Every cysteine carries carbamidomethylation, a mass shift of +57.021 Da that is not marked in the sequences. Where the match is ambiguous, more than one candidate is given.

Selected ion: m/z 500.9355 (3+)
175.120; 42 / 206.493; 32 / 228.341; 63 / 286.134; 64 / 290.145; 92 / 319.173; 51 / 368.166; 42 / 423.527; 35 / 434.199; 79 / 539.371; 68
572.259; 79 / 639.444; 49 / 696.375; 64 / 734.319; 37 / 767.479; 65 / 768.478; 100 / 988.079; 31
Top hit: IRVAVVEYHDGSR - confident
Molecular formula: C65H105N21O20
Calculated mass: 1499.7845 Da
Share of listed intensity explained: 41%
Cleavages seen: 6 of 12
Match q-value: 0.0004
Source protein: von Willebrand factor (Vwf, Q8CIZ8)
Species: Mus musculus
Ion assignments: 175.12 = y1, 286.13 = y5++, 319.17 = y3, 434.20 = y4, 539.37 = b5, 734.32 = y6, 767.48 = b7

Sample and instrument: The biological material was derived from Mus musculus. The study checks by N-glycoproteomics whether knocking out Fut8, the enzyme that adds core fucose, removes core fucosylation from mouse platelet proteins. Platelet lysates from healthy wild-type mice (n = 3) and Fut8 knockout mice (n = 3) were compared. Recorded for this sample: material: platelet lysate; extract: HILIC glycopeptide enrichment of tryptic peptides. Proteins were proteolysed with trypsin. Instrument: Orbitrap Exploris 480 (fragmentation by HCD).